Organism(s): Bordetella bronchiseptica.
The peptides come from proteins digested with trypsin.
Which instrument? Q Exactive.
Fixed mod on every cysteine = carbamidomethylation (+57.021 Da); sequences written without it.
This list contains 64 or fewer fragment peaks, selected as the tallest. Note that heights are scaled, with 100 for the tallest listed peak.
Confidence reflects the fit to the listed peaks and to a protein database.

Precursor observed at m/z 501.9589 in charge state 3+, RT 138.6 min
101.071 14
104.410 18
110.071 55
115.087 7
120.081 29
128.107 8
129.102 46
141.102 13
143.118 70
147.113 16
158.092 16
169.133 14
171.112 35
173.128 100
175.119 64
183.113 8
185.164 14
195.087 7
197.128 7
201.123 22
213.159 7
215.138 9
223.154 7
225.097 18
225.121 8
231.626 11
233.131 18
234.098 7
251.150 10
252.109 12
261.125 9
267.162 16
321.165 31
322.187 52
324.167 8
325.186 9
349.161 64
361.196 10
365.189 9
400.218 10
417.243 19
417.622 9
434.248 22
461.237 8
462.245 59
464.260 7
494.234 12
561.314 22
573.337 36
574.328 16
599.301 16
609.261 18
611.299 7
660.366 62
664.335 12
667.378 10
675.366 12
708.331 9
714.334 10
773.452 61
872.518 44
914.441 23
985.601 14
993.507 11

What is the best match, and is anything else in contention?
VAPGGHLVLSGVLER, 99%

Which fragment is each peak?
143.118 (a2); 349.161 (int(PGGH)); 175.119 (y1); 660.366 (y6); 773.452 (y7); 462.245 (int(PGGHL)); 110.071 (immonium H); 872.518 (y8); 573.337 (y5); 171.112 (b2); 561.314 (int(PGGHLV)); 417.243 (y3); 158.092 (y1-NH3); 985.601 (y9); 252.109 (int(GGH)); 400.218 (y3-NH3); 667.378 (y13^2); 325.186 (b4)

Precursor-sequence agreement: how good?
Using the theoretical m/z of 501.9596, one obtains an error of -1.4 ppm.

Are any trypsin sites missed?
No missed cleavages.

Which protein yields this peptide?
Ribosomal protein L11 methyltransferase (prmA, Q7WF92), residues 261 to 275.